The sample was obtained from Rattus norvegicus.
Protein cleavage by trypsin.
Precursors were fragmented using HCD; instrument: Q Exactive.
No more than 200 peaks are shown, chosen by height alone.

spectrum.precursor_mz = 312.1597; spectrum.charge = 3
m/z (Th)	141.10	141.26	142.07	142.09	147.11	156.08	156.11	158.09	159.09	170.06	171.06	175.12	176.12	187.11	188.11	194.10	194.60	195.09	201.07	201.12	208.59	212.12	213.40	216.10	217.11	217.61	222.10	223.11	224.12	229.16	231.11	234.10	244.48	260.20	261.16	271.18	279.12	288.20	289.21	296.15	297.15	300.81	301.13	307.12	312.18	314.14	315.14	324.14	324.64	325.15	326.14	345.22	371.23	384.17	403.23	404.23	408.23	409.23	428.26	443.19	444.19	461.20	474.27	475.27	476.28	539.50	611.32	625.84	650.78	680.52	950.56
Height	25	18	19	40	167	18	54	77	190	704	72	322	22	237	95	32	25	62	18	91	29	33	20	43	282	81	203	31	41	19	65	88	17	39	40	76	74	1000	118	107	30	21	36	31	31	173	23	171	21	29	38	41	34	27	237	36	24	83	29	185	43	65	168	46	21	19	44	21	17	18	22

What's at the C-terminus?
That is arginine (R).

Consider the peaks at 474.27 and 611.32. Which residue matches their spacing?
Observed difference: 137.05. Matching residue: histidine (H). Residue mass: 137.06.

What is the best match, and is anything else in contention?
HWHADLR, near certain

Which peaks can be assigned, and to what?
y2 (288.20) | y1 (175.12) | y3 (403.23) | b3-H2O++ (222.10) | immonium W (159.09) | b3-H2O (443.19) | b2 (324.14) | y4 (474.27) | y2 iso1 (289.21) | a2 (296.15) | y1-NH3 (158.09) | y2-NH3 (271.18) | b3++ (231.11) | b3 (461.20) | y4 iso1 (475.27) | y5 (611.32) | b3-H2O iso1 (444.19) | y3 iso1 (404.23) | a2 iso1 (297.15) | b2 iso1 (325.15) | y1 iso1 (176.12) | y4 iso2 (476.28)

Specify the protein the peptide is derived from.
Sarcosine dehydrogenase, mitochondrial (Sardh, Q64380), residues 780 to 786.

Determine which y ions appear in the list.
y1, y2, y3, y4 and y5.

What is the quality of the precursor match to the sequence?
Theory gives m/z 312.1596; the error is then +0.4 ppm.

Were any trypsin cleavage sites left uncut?
It has none.